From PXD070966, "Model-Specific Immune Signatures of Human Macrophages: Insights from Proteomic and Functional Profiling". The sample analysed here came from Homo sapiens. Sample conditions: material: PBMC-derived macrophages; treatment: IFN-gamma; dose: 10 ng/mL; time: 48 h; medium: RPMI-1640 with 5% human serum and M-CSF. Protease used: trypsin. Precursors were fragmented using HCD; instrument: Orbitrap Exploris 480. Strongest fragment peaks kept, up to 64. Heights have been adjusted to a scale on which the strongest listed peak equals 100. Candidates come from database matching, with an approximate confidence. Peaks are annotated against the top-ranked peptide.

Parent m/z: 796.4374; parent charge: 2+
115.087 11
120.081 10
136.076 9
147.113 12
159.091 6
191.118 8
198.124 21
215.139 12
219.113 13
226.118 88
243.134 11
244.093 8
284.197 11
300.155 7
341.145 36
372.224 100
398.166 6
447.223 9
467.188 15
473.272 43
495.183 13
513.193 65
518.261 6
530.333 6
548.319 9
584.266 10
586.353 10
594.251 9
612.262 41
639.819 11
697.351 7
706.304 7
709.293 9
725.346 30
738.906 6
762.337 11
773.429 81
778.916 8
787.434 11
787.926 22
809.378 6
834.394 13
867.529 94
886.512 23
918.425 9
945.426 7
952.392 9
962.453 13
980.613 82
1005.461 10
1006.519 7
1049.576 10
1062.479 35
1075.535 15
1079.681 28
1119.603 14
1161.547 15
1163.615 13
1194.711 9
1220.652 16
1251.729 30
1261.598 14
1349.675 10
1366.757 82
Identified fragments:
- y1, 147.113
- a2, 198.124
- internal-IT, 215.139
- b2, 226.118
- internal-QD, 244.093
- internal-VIA, 284.197
- b3, 341.145
- y3, 372.224
- b4, 398.166
- y4, 473.272
- b5-H2O, 495.183
- b5, 513.193
- a6, 584.266
- y5, 586.353
- b6-H2O, 594.251
- b6, 612.262
- a7, 697.351
- b7, 725.346
- y14-H2O^2+, 738.906
- parent-H2O^2+, 787.434
- parent-NH3^2+, 787.926
- y8, 867.529
- y9, 980.613
- b10, 1006.519
- y10, 1079.681
- b11, 1119.603
- y11, 1194.711
- b12, 1220.652
- y12, 1251.729
- y13, 1366.757
Candidates, best first:
1. PQDGDVIAPLITPQK (0.99)
Theoretical neutral mass: 1590.8617 Da
Precursor error: -0.9 ppm
Organism: Homo sapiens
Observed mass: 1590.860 Da
Order not shown by the fragments: P1-Q2, A8-L10, P13-Q14